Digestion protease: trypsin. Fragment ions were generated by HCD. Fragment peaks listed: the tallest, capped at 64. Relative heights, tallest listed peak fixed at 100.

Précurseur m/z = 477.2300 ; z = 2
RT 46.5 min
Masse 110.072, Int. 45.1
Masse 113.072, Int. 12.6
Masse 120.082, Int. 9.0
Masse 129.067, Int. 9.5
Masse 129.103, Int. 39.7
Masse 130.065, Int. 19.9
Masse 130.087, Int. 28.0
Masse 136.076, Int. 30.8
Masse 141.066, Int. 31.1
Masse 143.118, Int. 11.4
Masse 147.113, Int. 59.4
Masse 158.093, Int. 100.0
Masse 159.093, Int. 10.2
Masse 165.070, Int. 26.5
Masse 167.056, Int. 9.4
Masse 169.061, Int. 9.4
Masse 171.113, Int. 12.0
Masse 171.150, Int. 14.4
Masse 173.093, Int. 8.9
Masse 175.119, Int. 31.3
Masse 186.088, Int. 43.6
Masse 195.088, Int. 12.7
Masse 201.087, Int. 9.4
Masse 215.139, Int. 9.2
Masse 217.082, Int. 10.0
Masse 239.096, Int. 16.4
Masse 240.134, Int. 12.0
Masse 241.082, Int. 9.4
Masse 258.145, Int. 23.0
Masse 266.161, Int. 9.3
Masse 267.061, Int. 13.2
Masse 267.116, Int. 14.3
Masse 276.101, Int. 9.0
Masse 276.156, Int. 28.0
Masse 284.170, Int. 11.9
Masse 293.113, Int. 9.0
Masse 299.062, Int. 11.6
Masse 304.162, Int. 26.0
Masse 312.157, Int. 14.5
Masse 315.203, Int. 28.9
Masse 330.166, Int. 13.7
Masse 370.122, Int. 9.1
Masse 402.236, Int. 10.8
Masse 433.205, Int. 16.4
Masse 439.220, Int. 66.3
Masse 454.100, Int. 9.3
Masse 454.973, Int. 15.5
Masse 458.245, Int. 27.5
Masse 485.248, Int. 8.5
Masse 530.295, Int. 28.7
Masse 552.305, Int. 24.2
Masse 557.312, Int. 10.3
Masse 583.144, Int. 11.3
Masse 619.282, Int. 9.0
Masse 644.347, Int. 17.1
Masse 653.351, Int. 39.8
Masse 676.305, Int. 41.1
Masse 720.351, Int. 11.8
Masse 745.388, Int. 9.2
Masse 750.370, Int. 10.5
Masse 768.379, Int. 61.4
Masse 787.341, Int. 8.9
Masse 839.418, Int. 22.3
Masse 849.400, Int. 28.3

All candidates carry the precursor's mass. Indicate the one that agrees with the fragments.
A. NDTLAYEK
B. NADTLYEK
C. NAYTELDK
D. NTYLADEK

NADTLYEK, choice B.

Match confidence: 0.90
Fragment matches: {"y1-H2O": 129.103, "y1-NH3": 130.087, "imm(Y)": 136.076, "y1": 147.113, "a2": 158.093, "b2-NH3": 169.061, "b2": 186.088, "int(TL)": 215.139, "int(DT)": 217.082, "y2-H2O": 258.145, "y2": 276.156, "int(YE)": 293.113, "int(DTL-H2O)": 312.157, "int(DTL)": 330.166, "y3": 439.220, "y4": 552.305, "y5": 653.351, "y6-H2O": 750.370, "y6": 768.379, "y7": 839.418}